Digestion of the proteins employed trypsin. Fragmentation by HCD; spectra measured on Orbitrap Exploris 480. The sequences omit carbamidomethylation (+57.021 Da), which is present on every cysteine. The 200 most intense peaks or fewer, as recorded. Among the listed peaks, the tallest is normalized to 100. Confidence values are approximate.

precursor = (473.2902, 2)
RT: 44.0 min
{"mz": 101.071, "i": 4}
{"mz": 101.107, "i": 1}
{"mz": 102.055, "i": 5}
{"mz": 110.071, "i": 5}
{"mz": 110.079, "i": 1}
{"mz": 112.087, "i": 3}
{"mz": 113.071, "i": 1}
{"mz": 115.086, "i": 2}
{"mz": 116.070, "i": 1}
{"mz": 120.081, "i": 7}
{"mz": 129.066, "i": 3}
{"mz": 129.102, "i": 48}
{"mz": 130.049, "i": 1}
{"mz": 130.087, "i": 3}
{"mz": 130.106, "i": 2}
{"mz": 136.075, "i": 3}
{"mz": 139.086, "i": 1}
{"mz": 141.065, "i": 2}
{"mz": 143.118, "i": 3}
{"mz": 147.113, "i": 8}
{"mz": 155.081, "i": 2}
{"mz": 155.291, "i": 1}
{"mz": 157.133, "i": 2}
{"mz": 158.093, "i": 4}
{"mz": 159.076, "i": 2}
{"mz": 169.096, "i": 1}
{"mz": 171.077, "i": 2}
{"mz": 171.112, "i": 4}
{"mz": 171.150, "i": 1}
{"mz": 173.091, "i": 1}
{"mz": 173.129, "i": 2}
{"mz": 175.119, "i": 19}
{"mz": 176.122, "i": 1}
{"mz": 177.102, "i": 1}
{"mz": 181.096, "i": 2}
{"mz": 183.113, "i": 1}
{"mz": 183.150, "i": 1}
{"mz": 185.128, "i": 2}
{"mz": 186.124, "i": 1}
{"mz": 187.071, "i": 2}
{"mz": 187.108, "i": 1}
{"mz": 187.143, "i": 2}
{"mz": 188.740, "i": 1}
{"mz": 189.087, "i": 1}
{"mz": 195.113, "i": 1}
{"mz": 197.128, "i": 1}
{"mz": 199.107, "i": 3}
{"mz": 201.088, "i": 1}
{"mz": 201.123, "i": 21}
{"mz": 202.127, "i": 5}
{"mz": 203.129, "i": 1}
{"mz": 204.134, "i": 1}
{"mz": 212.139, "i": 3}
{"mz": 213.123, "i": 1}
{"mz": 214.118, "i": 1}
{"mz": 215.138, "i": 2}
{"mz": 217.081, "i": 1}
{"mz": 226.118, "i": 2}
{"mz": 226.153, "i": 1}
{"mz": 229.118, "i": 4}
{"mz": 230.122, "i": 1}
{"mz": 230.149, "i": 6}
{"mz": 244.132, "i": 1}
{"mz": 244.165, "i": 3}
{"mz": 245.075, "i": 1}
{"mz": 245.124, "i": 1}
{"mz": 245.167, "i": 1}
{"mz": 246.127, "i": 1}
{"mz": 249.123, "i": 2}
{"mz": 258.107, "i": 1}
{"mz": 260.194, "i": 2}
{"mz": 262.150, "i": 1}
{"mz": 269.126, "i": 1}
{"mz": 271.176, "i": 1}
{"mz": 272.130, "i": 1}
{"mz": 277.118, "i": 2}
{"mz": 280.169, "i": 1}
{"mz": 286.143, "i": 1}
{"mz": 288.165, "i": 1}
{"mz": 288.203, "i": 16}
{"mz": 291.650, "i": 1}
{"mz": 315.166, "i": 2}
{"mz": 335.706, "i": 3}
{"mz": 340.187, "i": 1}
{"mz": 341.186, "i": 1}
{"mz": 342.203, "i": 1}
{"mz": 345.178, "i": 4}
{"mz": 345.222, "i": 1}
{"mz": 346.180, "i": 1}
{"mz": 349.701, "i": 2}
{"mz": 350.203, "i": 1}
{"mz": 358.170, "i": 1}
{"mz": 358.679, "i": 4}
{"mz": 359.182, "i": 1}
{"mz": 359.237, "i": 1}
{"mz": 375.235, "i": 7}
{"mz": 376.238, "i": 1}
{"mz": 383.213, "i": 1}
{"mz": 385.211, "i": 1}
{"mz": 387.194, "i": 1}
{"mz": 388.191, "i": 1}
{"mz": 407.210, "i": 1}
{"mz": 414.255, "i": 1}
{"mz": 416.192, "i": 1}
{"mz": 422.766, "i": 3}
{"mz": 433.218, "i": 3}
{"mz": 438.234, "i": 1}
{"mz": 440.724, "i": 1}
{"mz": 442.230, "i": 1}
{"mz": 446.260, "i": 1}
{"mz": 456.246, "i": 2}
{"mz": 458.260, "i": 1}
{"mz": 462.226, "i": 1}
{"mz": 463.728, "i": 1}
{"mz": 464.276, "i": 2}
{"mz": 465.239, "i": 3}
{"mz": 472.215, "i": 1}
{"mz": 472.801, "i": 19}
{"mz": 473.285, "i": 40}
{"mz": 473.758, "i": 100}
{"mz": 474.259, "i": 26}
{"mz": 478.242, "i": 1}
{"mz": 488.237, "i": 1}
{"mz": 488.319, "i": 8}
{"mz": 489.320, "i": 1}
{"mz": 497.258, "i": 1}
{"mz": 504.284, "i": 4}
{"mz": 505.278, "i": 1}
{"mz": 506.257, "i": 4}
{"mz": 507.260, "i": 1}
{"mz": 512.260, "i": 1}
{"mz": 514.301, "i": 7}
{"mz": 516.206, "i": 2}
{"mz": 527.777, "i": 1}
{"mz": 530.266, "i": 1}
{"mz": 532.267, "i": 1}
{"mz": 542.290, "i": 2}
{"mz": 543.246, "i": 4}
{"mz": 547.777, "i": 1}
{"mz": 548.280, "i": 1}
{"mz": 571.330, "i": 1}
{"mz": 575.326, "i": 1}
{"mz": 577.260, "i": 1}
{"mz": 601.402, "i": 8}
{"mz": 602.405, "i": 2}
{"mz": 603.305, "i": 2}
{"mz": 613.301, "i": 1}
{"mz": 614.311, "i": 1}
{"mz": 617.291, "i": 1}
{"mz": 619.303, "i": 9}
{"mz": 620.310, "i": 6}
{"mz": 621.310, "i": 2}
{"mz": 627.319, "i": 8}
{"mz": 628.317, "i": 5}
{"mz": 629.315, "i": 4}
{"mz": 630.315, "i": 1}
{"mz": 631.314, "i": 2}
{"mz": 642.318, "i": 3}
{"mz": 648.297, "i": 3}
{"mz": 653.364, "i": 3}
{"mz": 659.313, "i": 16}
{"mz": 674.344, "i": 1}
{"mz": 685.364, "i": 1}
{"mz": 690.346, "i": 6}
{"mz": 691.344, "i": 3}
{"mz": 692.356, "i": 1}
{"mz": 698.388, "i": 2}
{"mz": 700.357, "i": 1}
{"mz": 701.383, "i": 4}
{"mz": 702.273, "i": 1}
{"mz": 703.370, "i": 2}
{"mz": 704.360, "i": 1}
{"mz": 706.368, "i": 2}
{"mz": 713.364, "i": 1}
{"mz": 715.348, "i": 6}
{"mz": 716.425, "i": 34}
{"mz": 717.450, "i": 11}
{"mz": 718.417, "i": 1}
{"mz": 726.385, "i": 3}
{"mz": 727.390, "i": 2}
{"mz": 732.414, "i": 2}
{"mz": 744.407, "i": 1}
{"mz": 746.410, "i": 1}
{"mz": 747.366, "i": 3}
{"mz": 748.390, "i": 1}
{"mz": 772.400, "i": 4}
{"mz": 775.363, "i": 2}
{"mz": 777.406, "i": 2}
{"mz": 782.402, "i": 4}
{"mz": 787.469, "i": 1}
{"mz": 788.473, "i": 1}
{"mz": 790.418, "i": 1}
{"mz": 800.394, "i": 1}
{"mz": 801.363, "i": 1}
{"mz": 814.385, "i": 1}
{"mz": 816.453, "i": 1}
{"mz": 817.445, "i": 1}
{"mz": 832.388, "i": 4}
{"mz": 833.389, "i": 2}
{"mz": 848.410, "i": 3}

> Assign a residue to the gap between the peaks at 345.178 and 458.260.
For a gap of 113.082, the match is leucine or isoleucine (L/I), with residue mass 113.084.

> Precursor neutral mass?
Mass (neutral) 944.566 Da, computed as (m/z − 1.00728) × 2.

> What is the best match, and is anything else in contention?
TKDILISR (very strong, 98%)

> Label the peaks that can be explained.
175.119 y1; 262.150 y2; 375.235 y3; 488.319 y4; 601.402 y5; 716.425 y6; 422.766 y7++; 230.149 b2; 345.178 b3; 458.260 b4; 158.093 y1-NH3; 245.124 y2-NH3; 414.255 y7-NH3++; 212.139 b2-H2O; 213.123 b2-NH3; 342.203 internal DIL; 101.107 imm K; 112.087 imm R-NH3; 176.122 y1 isotope; 346.180 b3 isotope; 376.238 y3 isotope; 489.320 y4 isotope; 602.405 y5 isotope

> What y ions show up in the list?
y1, y2, y3, y4, y5, y6 and y7.